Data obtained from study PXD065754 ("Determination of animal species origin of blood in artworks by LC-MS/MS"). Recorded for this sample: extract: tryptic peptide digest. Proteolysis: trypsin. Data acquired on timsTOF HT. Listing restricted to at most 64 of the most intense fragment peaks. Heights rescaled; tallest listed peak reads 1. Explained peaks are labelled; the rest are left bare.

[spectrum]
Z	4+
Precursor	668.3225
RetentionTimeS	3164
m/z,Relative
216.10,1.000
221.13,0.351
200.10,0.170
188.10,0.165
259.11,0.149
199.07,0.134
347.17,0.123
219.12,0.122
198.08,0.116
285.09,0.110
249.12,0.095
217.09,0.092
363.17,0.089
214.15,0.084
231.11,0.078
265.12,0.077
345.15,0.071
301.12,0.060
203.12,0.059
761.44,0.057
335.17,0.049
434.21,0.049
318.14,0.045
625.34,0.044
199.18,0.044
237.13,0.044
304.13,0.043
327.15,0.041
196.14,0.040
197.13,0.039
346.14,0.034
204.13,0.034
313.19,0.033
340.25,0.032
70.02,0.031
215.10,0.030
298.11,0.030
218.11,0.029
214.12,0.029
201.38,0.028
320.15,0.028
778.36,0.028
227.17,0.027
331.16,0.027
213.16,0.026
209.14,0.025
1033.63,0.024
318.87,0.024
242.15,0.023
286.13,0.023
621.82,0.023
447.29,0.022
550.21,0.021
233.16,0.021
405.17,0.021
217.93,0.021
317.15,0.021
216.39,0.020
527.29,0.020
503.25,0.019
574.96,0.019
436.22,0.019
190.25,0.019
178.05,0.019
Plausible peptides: no reliable match